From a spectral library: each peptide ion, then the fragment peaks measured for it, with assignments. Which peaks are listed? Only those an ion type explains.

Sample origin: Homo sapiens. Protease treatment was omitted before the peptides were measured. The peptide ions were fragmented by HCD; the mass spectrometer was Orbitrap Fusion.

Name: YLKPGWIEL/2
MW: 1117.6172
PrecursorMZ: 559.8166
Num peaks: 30
84.045 10 immonium E-H2O
84.081 15 immonium K-NH3
86.097 100 immonium L/I
102.055 9 immonium E
132.103 31 y1
136.076 66 immonium Y
155.082 6 internal-PG
159.093 23 immonium W
243.136 51 y2-H2O
244.110 5 internal-GW
249.162 36 a2
261.146 10 y2
277.157 17 b2
341.163 31 internal-PGW
356.221 3 y3-H2O
373.207 3 b6 2+
374.232 5 y3
405.253 7 b3
454.248 11 internal-PGWI
469.259 10 internal-KPGW
494.269 29 b8 2+
550.811 9 precursor-H2O 2+
583.293 9 internal-PGWIE
714.387 24 y6
745.409 22 b6
824.473 8 y7-H2O
842.483 50 y7
858.493 31 b7
955.568 4 y8
987.538 20 b8
P(correct): 0.99

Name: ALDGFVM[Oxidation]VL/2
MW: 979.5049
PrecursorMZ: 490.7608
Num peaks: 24
86.096 100 immonium L/I
120.081 31 immonium F
132.102 44 y1
157.134 59 a2
177.102 2 internal-GF-CO
185.129 30 b2
205.098 3 internal-GF
219.116 9 internal-VM[Oxidation]-CO
229.118 3 internal-LD
231.171 27 y2
247.111 11 internal-VM[Oxidation]
300.156 6 b3
304.166 5 internal-GFV
320.124 15 internal-DGF
346.179 3 internal-VM[Oxidation]V
378.206 9 y3
419.193 5 internal-DGFV
476.251 4 a5
477.276 3 y4
504.245 8 b5
603.314 7 b6
750.349 8 b7
796.392 3 y7
849.416 5 b8
P(correct): 0.99

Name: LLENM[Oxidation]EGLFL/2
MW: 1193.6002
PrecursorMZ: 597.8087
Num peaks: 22
86.096 33 immonium L/I
120.081 100 immonium F
132.102 23 y1
199.181 8 a2
227.175 4 b2
243.134 3 internal-LE
261.160 3 y2-H2O
262.086 5 internal-NM[Oxidation]
277.086 4 internal-M[Oxidation]E
279.170 53 y2
391.127 3 internal-ENM[Oxidation]
588.804 4 precursor-H2O 2+
617.295 3 b5
746.338 4 b6
786.333 6 b7-NH3
803.361 13 b7
888.449 6 a8
898.434 5 b8-H2O
899.419 18 b8-NH3
916.444 69 b8
1046.486 7 b9-NH3
1063.511 27 b9
P(correct): 0.99